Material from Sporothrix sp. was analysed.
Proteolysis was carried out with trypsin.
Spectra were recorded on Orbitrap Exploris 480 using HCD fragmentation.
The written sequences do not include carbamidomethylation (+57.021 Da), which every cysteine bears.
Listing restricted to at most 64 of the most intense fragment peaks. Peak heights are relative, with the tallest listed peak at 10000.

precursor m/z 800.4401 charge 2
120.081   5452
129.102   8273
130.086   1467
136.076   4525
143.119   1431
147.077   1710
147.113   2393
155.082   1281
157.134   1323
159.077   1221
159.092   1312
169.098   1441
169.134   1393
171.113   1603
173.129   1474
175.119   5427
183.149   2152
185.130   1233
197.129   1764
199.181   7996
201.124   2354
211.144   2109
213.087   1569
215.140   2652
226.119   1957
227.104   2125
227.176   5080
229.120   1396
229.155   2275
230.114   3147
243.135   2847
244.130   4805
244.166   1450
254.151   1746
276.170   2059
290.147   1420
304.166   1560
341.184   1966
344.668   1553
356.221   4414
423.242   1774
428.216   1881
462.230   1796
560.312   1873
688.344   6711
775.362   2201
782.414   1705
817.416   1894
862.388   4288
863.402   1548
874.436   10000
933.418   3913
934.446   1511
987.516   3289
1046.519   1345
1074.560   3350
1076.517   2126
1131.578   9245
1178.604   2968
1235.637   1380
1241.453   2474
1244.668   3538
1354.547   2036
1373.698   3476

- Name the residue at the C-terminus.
  Residue: arginine (R).

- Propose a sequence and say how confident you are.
  IIELGSLGEGAGGAVTR
Confidence: secure, 99%
Also possible: none

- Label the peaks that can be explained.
  y1 175.119
a2 199.181
b2 227.176
y2 276.170
b3 356.221
y6 560.312
y9 817.416
y10 874.436
y11 987.516
y12 1074.560
y13 1131.578
y14 1244.668
y15 1373.698

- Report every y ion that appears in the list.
  y1, y2, y6, y9, y10, y11, y12, y13, y14 and y15.

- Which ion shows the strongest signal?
  The signal at m/z 874.436 is annotated y10: the last 10 residues (GEGAGGAVTR), charge 1+.

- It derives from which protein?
  Protein kinase C signaling pathway involved MAPKK protein (MKK1, A0ABP0BKW7, Sporothrix eucalyptigena), residues 236 to 252; the same sequence is also encoded elsewhere (other genes: 1).

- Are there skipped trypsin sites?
  No.